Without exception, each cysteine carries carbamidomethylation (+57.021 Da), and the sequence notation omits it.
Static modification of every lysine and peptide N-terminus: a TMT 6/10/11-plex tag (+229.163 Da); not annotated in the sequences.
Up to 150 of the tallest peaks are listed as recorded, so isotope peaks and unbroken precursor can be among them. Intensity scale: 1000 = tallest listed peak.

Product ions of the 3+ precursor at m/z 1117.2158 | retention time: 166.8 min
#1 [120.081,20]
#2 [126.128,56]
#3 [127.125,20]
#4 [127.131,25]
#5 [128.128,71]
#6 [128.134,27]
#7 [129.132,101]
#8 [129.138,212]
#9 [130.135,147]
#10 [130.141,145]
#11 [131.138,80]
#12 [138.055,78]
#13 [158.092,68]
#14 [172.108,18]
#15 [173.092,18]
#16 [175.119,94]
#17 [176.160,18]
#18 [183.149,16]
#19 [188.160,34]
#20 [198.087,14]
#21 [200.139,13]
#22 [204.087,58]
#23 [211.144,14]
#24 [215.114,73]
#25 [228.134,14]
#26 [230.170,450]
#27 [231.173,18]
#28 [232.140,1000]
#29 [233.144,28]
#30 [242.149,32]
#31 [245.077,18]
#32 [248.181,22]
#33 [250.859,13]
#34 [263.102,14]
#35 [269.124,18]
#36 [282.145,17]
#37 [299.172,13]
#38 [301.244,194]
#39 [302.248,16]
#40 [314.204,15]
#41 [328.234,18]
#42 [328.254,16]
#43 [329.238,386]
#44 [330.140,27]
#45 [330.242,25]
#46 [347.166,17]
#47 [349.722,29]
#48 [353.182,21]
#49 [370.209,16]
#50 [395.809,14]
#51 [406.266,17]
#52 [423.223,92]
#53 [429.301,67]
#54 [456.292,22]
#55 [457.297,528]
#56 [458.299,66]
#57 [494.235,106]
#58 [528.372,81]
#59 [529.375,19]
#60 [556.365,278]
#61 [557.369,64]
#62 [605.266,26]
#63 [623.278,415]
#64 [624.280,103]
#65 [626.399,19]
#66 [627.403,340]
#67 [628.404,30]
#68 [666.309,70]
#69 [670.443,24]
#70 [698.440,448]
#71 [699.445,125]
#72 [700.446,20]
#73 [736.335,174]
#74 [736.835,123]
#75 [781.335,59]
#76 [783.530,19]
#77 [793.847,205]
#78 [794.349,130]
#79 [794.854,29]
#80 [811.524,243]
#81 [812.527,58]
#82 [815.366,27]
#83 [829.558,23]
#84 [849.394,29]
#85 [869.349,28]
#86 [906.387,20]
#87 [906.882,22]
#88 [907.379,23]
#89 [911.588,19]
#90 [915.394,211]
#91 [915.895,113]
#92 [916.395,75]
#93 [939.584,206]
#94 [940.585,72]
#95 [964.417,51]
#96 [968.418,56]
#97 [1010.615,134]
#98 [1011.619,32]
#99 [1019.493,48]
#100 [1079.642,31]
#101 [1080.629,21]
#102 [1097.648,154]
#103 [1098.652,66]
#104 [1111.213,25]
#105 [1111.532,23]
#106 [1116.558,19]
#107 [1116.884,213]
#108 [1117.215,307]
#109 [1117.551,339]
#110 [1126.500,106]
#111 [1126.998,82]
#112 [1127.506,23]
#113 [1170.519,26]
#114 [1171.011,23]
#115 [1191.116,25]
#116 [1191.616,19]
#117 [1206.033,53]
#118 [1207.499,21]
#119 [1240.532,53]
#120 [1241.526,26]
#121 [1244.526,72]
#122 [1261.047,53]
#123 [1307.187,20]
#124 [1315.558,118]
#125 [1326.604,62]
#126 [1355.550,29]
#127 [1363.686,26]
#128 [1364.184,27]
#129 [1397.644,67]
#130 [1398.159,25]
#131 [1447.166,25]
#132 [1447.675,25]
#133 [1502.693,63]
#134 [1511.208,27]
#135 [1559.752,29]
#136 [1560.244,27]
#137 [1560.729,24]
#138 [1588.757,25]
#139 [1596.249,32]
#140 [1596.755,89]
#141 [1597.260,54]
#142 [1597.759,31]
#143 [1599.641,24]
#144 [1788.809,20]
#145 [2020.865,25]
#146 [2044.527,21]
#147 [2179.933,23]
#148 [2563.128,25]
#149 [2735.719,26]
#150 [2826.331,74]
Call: VQVAALQASPPLDQDDRAFEVMDEFDGR picked at isotope +1 (prob. 90%)
Theoretical neutral mass: 3347.6295 Da; Backbone bonds with an ion: 21 of 27; From protein: Tight junction protein 2 (TJP2, Q9UDY2)
Assigned peaks:
120.08,F immonium
126.13,tag reporter
127.13,tag reporter
127.13,tag reporter
128.13,tag reporter
128.13,tag reporter
129.13,tag reporter
129.14,tag reporter
130.14,tag reporter
130.14,tag reporter
131.14,tag reporter
158.09,y1-NH3
175.12,y1
183.15,internal PL-CO
200.14,internal QV-CO
211.14,internal PL
215.11,y2-NH3
228.13,internal QV
230.17,cleaved tag
231.17,cleaved tag isotope
232.14,y2
233.14,y2 isotope
242.15,internal LQ
245.08,internal DE
263.10,internal FD
282.15,internal SPP
299.17,internal QVA
301.24,a1
302.25,a1 isotope
329.24,b1
330.14,y3-NH3
330.24,b1 isotope
347.17,y3
353.18,internal ASPP
370.21,internal QVAA
423.22,internal PPLD
429.30,a2
457.30,b2
458.30,b2 isotope
494.24,y4
528.37,a3
529.38,a3 isotope
556.37,b3
557.37,b3 isotope
605.27,y5-H2O
623.28,y5
624.28,y5 isotope
627.40,b4
628.40,b4 isotope
666.31,internal PPLDQD
670.44,a5
698.44,b5
699.45,b5 isotope
700.45,b5 2nd isotope
736.34,y12^2
736.84,y12^2 isotope
783.53,a6
793.85,y13^2
794.35,y13^2 isotope
794.85,y13^2 2nd isotope
811.52,b6
812.53,b6 isotope
869.35,y7
906.39,y15-H2O^2
906.88,y15-H2O^2 isotope
907.38,y15-H2O^2 2nd isotope
911.59,a7
915.39,y15^2
915.90,y15^2 isotope
916.40,y15^2 2nd isotope
939.58,b7
940.59,b7 isotope
968.42,y8
1010.62,b8
1011.62,b8 isotope
1079.64,b9-H2O
1080.63,b9-NH3
1097.65,b9
1098.65,b9 isotope
1111.21,parent-NH3^3
1116.88,parent^3
1117.22,parent^3 isotope
1117.55,parent^3 2nd isotope
1126.50,y19^2
1127.00,y19^2 isotope
1127.51,y19^2 2nd isotope
1191.12,b20^2
1191.62,b20^2 isotope
1244.53,y10
1261.05,y22-NH3^2
1315.56,y11
1363.69,b23^2
1364.18,b23^2 isotope

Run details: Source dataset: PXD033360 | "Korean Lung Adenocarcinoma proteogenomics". Sample: Homo sapiens. Recorded for this sample: material: lung tissue; clinical group: never-smoker lung adenocarcinoma without EGFR or ALK alteration; extract: tryptic peptides, high-pH reversed-phase fraction, global proteome; fraction: 4. The digest was prepared with trypsin. Recorded with HCD fragmentation (instrument: Q Exactive).